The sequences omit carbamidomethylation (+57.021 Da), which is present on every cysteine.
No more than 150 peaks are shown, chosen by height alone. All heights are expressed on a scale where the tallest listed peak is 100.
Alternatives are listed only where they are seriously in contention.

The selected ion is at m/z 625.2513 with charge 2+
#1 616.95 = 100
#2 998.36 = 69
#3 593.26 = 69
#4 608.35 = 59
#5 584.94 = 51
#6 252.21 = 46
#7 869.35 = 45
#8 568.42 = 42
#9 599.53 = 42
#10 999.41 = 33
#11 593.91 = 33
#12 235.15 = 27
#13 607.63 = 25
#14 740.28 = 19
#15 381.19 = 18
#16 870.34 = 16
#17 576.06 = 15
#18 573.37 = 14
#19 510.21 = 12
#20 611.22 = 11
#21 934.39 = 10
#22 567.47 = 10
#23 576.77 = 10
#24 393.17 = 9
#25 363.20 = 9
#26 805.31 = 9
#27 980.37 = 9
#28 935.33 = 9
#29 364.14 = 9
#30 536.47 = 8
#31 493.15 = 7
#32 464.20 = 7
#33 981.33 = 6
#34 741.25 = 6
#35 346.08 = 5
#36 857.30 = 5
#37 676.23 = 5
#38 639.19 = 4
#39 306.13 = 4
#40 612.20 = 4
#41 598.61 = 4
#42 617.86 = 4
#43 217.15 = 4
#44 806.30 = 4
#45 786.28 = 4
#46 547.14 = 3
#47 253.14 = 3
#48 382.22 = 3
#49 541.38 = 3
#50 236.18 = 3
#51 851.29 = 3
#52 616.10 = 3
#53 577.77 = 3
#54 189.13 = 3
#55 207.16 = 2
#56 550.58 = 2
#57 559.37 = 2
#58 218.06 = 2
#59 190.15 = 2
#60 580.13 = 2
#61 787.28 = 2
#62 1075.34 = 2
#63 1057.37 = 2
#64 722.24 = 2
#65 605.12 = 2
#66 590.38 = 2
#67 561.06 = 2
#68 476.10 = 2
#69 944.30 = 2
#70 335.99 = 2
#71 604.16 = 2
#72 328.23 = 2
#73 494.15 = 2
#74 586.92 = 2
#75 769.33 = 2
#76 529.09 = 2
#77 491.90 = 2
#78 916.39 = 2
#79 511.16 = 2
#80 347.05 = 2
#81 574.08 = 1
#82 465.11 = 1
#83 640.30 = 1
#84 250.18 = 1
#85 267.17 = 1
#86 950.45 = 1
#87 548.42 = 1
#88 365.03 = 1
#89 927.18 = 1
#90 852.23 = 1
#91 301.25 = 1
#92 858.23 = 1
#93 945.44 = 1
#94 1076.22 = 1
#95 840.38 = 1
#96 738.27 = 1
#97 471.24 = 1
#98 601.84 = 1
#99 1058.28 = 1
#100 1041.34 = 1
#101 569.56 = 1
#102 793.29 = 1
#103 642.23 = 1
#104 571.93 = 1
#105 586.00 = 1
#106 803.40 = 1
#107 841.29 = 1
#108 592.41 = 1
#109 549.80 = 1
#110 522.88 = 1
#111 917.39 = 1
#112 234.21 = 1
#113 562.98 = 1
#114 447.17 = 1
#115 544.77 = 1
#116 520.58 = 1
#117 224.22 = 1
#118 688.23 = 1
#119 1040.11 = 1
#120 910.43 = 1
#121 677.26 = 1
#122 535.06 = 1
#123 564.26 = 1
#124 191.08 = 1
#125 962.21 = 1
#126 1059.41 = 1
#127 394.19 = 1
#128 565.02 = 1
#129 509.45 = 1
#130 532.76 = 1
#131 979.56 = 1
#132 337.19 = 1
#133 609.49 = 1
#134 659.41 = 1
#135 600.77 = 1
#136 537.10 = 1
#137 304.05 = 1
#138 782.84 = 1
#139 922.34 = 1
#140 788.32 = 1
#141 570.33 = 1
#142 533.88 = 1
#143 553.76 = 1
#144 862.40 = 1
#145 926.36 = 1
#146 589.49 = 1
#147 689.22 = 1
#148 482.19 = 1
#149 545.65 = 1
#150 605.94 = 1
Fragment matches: 306.13 = y_2 | 393.17 = y_3 | 464.20 = y_4 | 611.22 = y_5 | 740.28 = y_6 | 869.35 = y_7 | 998.36 = y_8 | 568.42 = y_9^2 | 252.21 = b_2 | 381.19 = b_3 | 510.21 = b_4 | 639.19 = b_5 | 786.28 = b_6 | 857.30 = b_7 | 1075.34 = b_9 | 722.24 = y_6-H2O | 851.29 = y_7-H2O | 980.37 = y_8-H2O | 235.15 = b_2-NH3 | 363.20 = b_3-H2O | 493.15 = b_4-NH3 | 1057.37 = b_9-H2O | 382.22 = b_3 isotope | 394.19 = y_3 isotope | 465.11 = y_4 isotope | 494.15 = b_4-NH3 isotope | 511.16 = b_4 isotope | 612.20 = y_5 isotope | 640.30 = b_5 isotope | 741.25 = y_6 isotope | 787.28 = b_6 isotope | 852.23 = y_7-H2O isotope | 858.23 = b_7 isotope | 870.34 = y_7 isotope | 999.41 = y_8 isotope | 1058.28 = b_9-H2O isotope | 1076.22 = b_9 isotope
Top candidate: NHEEEM[Oxidation]ASMR (almost certain)
Molecular formula: C47H76N16O20S2
Calculated monoisotopic mass: 1248.4863 Da
Precursor error: +1.4 ppm
Protein match: Keratin, type I cytoskeletal 14 (Krt14, Q61781)
Protein positions: 258-267
Protein's organism: Mus musculus
Measured neutral mass: 1248.488 Da
Residues the ladder does not order: none

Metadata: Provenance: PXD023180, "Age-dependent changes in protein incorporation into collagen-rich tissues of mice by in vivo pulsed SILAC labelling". The biological material was derived from Mus musculus. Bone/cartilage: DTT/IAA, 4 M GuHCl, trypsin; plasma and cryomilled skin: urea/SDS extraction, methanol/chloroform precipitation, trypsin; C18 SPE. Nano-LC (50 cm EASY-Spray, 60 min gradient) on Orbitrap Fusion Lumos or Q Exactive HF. Sample conditions: treatment: pulsed SILAC heavy lysine diet. Peptides were produced with trypsin as the protease. Fragmentation | CID. Fragment tolerance: 0.5 m/z.